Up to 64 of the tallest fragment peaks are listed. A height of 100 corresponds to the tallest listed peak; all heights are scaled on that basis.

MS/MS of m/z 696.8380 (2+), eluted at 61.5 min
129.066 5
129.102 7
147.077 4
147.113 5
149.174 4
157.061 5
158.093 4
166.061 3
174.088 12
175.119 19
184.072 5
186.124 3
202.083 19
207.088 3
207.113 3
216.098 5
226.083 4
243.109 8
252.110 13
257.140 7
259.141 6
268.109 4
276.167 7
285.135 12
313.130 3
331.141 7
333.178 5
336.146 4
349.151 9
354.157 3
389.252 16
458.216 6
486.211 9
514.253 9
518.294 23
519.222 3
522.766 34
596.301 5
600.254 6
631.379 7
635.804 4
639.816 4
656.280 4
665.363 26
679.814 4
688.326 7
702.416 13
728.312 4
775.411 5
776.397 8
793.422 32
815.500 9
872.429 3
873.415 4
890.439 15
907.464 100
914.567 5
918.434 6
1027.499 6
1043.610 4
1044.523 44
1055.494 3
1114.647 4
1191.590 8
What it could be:
* NSFHNQFELTR, probability 99%
PTMs: none | Chemical formula: C61H89N19O19 | Backbone bonds with an ion: 10 of 10 | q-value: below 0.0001 | Source protein: Organic solvent tolerance protein OstA (HMPREF0397_0253, D5RAL8) | Taxon: Fusobacterium nucleatum | Neutral mass: 1391.661 Da | Order taken from the database: none
Ion assignments: 907.464 (y7), 1044.523 (y8), 522.766 (y8^2), 793.422 (y6), 665.363 (y5), 518.294 (y4), 175.119 (y1), 202.083 (b2), 389.252 (y3), 890.439 (y7-NH3), 252.110 (internal-HN), 285.135 (internal-FH), 174.088 (a2), 486.211 (b4), 514.253 (y8-NH3^2), 349.151 (b3), 1191.590 (y9), 243.109 (internal-NQ), 776.397 (y6-NH3), 331.141 (b3-H2O), 688.326 (prec-NH3^2), 276.167 (y2), 257.140 (internal-FH-CO), 1027.499 (y8-NH3), 259.141 (y2-NH3), 458.216 (a4), 600.254 (b5), 596.301 (y9^2), 775.411 (y6-H2O), 184.072 (b2-H2O), 639.816 (y10^2), 728.312 (b6), 158.093 (y1-NH3), 519.222 (internal-NQFE)

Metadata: Biological source: Fusobacterium nucleatum subsp. nucleatum ATCC 23726. Experimental condition: strain: ATCC 23726; material: cells; genome: NZ_CP028109.1. Cleavage enzyme: trypsin. Run on Orbitrap Fusion, fragmented with HCD.